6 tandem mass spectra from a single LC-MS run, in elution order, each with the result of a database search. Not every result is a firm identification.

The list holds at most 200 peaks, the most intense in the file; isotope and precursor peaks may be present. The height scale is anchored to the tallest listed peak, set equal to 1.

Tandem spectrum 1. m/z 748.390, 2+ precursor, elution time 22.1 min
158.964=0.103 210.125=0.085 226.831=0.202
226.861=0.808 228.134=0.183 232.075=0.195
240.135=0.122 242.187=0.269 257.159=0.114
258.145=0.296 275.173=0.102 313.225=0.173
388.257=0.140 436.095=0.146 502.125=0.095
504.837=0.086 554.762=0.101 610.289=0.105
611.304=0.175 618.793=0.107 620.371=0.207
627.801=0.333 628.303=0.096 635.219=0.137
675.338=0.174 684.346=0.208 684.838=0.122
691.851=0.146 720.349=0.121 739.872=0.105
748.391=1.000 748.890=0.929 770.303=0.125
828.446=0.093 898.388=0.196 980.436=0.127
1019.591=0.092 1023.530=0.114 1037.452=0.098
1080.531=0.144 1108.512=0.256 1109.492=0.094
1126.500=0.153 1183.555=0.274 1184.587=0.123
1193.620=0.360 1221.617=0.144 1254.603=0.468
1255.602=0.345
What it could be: {"LKAC(+57.02)C(+57.02)DKPLLQK with a sodium ion in place of a proton (+21.982 Da); the site is not settled": "good"}
Assigned peaks: 275.173: y2, 388.257: y3, 1023.530: y8, 1183.555: y9, 1254.603: y10, 627.801: y10^2, 691.851: y11^2, 242.187: b2, 313.225: b3, 770.303: b6, 898.388: b7, 1108.512: b9, 554.762: b9^2, 1221.617: b10, 611.304: b10^2, 675.338: b11^2, 257.159: y2-18, 258.145: y2-17, 618.793: y10-18^2, 1080.531: a9, 1193.620: a10, 739.872: prec-17^2, 748.391: prec^2, 232.075: AC(+57.02) internal, 628.303: y10^2 M+1, 748.890: prec^2 M+1, 1255.602: y10 M+1

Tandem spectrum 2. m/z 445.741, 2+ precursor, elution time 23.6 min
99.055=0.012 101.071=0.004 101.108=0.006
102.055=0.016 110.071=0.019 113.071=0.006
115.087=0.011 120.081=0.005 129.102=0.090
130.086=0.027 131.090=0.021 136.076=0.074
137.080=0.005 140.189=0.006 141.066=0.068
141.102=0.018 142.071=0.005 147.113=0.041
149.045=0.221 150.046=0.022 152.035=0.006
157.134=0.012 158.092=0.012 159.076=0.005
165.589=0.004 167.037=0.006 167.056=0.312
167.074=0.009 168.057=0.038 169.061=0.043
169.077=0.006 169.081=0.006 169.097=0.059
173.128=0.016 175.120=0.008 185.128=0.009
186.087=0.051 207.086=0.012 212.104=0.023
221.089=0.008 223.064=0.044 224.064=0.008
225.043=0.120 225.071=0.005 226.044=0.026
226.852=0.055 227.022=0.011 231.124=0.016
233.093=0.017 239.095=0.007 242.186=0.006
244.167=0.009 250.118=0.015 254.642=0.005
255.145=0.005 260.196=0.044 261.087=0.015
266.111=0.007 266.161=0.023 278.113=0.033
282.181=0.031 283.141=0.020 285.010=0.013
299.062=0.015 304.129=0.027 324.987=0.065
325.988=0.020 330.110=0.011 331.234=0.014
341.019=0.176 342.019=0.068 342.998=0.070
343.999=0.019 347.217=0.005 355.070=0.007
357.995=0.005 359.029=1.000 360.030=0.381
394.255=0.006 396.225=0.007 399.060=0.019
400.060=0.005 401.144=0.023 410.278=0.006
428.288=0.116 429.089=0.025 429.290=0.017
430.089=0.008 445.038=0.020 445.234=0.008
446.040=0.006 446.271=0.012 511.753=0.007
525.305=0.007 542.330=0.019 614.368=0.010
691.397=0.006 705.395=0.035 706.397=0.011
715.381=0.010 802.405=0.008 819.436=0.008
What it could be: {"ANYNPALK": "good"}
Elemental formula: C40H63N11O12
Calculated mass: 889.4658 Da
Bonds covered: 7 of 7
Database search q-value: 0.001
Assigned peaks: 147.113: y1, 260.196: y2, 331.234: y3, 428.288: y4, 542.330: y5, 705.395: y6, 819.436: y7, 186.087: b2, 129.102: y1-18, 130.086: y1-17, 242.186: y2-18, 410.278: y4-18, 525.305: y5-17, 802.405: y7-17, 169.061: b2-17, 158.092: a2, 101.108: imm(K), 136.076: imm(Y), 137.080: imm(Y) M+1, 429.290: y4 M+1, 706.397: y6 M+1

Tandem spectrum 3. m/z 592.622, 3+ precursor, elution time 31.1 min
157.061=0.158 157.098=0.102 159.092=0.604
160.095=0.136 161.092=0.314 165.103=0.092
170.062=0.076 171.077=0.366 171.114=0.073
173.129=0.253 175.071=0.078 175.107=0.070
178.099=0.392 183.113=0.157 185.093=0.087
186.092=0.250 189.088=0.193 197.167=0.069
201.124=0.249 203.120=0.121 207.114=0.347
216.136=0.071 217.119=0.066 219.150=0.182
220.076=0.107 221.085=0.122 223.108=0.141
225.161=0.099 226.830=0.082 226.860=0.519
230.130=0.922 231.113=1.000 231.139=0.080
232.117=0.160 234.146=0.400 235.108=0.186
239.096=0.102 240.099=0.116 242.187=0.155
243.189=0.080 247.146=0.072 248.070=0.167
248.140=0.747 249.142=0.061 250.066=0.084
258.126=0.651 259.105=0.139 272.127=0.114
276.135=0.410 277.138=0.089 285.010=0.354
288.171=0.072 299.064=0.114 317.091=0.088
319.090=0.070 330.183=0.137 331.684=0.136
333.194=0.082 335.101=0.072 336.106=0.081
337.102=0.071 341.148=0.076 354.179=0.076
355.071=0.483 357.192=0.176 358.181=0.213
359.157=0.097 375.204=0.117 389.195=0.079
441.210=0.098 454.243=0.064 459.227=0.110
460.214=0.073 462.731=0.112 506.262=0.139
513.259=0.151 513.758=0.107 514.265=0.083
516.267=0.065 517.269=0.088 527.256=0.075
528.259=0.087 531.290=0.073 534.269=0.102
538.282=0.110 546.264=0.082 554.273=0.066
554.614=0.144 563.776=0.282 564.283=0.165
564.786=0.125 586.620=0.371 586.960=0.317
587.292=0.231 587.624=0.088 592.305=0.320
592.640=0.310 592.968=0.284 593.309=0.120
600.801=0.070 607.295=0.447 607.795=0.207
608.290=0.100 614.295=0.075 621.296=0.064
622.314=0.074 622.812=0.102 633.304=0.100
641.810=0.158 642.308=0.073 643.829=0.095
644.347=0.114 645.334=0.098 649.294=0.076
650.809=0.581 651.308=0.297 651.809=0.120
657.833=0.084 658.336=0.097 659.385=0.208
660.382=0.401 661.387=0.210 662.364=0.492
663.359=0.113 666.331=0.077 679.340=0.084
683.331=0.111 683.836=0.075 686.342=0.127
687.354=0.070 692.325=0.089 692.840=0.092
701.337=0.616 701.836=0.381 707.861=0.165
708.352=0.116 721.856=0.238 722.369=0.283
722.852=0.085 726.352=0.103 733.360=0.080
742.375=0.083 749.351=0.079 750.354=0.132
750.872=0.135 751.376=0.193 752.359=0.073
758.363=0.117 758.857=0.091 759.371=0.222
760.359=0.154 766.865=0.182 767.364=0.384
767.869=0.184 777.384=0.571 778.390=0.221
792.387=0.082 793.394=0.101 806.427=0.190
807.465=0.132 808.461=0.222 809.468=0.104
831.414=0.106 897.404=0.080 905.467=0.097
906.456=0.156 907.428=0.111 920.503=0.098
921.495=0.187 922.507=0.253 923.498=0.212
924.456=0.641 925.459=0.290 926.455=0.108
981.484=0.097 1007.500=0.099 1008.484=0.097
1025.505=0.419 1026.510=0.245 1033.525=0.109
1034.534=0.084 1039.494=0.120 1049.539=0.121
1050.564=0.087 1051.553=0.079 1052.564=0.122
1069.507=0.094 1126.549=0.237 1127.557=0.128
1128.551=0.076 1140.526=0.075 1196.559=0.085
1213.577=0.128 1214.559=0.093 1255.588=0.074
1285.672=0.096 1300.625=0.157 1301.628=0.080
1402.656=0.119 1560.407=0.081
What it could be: {"QFVTSSTTFN(+0.98)RGGSASK": "firm"}
Elemental formula: C75H118N22O28
Calculated mass: 1774.8486 Da
Bonds covered: 12 of 16
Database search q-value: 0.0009
Assigned peaks: 234.146: y2, 506.262: y6, 662.364: y7, 331.684: y7^2, 777.384: y8, 389.195: y8^2, 924.456: y9, 462.731: y9^2, 1025.505: y10, 513.259: y10^2, 1126.549: y11, 563.776: y11^2, 1213.577: y12, 607.295: y12^2, 1300.625: y13, 650.809: y13^2, 701.337: y14^2, 750.872: y15^2, 276.135: b2, 375.204: b3, 751.376: b7, 692.840: b13^2, 216.136: y2-18, 217.119: y2-17, 644.347: y7-18, 645.334: y7-17, 759.371: y8-18, 760.359: y8-17, 906.456: y9-18, 907.428: y9-17, 1007.500: y10-18, 1008.484: y10-17, 1196.559: y12-17, 641.810: y13-18^2, 692.325: y14-18^2, 258.126: b2-18, 259.105: b2-17, 357.192: b3-18, 358.181: b3-17, 459.227: b4-17, 546.264: b5-17, 733.360: b7-18, 981.484: b9-18, 248.140: a2, 586.620: prec-18^3, 157.061: SS-18 internal, 161.092: TS-28 internal, 171.077: TS-18 internal, 173.129: VT-28 internal, 175.071: SS internal, 183.113: VT-18 internal, 189.088: TS internal, 201.124: VT internal, 219.150: FV-28 internal, 247.146: FV internal, 249.142: a2 M+1, 277.138: b2 M+1, 513.758: y10^2 M+1, 564.283: y11^2 M+1, 564.786: y11^2 M+2, 607.795: y12^2 M+1, 642.308: y13-18^2 M+1, 651.308: y13^2 M+1, 651.809: y13^2 M+2, 701.836: y14^2 M+1, 778.390: y8 M+1, 925.459: y9 M+1, 926.455: y9 M+2, 1026.510: y10 M+1, 1127.557: y11 M+1, 1128.551: y11 M+2, 1301.628: y13 M+1

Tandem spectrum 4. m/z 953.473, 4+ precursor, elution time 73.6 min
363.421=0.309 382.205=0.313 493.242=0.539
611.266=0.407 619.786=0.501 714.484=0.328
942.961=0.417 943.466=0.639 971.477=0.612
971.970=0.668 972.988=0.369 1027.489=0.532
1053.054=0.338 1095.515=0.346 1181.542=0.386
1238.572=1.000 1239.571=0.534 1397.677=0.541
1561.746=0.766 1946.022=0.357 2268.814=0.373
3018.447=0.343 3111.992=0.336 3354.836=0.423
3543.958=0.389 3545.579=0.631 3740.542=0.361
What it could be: {"SLGPHSC(+57.02)SANGLGLYLIQGPNLYC(+57.02)YSDVEKLNAAK as its M+1 isotope": "tentative"}
Assigned peaks: 1397.677: y12, 942.961: y16^2, 971.477: y17^2, 1181.542: b12, 1238.572: b13, 619.786: b13^2, 611.266: b13-17^2, 943.466: y16^2 M+1, 971.970: y17^2 M+1, 1239.571: b13 M+1

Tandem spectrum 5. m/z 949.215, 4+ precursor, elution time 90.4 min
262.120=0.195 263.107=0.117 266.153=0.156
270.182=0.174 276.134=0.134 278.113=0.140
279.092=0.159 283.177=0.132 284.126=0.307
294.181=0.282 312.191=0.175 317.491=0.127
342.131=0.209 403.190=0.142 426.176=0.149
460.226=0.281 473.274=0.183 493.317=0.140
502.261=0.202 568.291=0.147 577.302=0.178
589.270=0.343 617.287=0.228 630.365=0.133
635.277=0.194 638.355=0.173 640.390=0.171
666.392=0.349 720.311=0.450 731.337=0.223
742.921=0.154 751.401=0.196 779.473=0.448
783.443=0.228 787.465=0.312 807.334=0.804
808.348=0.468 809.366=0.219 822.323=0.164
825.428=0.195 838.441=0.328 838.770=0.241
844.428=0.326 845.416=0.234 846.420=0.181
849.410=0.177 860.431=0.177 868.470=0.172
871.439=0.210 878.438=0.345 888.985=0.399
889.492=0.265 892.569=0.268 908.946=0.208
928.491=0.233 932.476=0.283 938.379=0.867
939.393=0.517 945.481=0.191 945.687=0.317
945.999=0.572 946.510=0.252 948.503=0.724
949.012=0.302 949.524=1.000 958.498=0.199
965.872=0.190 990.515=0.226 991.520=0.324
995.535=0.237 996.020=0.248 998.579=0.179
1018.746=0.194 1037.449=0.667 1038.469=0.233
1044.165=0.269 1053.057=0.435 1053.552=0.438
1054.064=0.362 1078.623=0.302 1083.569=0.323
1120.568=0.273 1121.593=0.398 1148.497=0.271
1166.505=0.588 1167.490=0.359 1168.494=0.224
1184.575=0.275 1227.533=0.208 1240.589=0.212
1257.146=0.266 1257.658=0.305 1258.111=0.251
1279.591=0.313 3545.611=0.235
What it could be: {"NAIRGKFPLYNLGFGQNVDFNFLEVMSMENNGR as its M+2 isotope": "good"}
Elemental formula: C169H255N47O49S2
Calculated mass: 3790.8348 Da
Bonds covered: 15 of 32
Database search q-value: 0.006
Assigned peaks: 460.226: y4, 589.270: y5, 720.311: y6, 807.334: y7, 938.379: y8, 1037.449: y9, 1166.505: y10, 1279.591: y11, 640.390: b6, 787.465: b7, 888.985: b16^2, 945.999: b17^2, 995.535: b18^2, 1053.057: b19^2, 751.401: b20^3, 1257.146: b22^2, 838.441: b22^3, 1148.497: y10-18, 312.191: b6-17^2, 262.120: GFG internal, 838.770: b22^3 M+1, 889.492: b16^2 M+1, 1053.552: b19^2 M+1, 1257.658: b22^2 M+1

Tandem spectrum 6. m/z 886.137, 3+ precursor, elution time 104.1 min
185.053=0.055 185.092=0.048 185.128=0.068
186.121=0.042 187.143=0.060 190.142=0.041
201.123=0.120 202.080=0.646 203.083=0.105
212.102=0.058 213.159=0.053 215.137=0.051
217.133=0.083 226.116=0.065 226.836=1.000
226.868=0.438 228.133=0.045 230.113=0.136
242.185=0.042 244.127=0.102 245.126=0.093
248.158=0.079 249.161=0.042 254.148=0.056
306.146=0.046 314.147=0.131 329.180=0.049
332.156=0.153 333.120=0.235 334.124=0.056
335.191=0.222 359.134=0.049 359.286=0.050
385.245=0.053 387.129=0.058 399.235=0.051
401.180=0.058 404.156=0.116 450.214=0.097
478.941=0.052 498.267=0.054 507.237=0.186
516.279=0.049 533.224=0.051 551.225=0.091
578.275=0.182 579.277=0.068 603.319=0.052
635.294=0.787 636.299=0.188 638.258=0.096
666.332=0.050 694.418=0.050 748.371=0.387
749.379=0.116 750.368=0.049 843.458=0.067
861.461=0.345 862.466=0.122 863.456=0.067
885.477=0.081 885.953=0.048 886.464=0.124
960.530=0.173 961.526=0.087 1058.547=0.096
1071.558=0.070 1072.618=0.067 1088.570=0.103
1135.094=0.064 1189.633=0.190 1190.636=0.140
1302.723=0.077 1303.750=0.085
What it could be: {"SNMAFSPFSIASLLTQVLLGAGDSTK as its M+1 isotope": "good"}
Elemental formula: C118H191N29O38S
Calculated mass: 2654.3626 Da
Bonds covered: 16 of 25
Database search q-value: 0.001
Assigned peaks: 248.158: y2, 335.191: y3, 450.214: y4, 507.237: y5, 578.275: y6, 635.294: y7, 748.371: y8, 861.461: y9, 960.530: y10, 1189.633: y12, 1302.723: y13, 202.080: b2, 333.120: b3, 404.156: b4, 551.225: b5, 638.258: b6, 843.458: y9-18, 1071.558: y11-17, 185.053: b2-17, 387.129: b4-17, 185.092: SP internal, 185.128: IA internal, 187.143: LT-28 internal, 201.123: SI internal, 203.083: MA internal, 212.102: TQ-18 internal, 213.159: VL internal, 215.137: LT internal, 217.133: PF-28 internal, 228.133: QV internal, 230.113: TQ internal, 245.126: PF internal, 314.147: FSP-18 internal, 329.180: TQV internal, 332.156: FSP internal, 516.279: PFSIA internal, 334.124: b3 M+1, 579.277: y6 M+1, 636.299: y7 M+1, 749.379: y8 M+1, 862.466: y9 M+1, 961.526: y10 M+1, 1190.636: y12 M+1

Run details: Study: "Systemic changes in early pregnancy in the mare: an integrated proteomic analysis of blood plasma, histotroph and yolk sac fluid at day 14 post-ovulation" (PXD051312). Sample from Equus caballus. Sample details: health: non-pregnant; time: day 14 post-ovulation. Cleaved with trypsin. Fragmentation = HCD.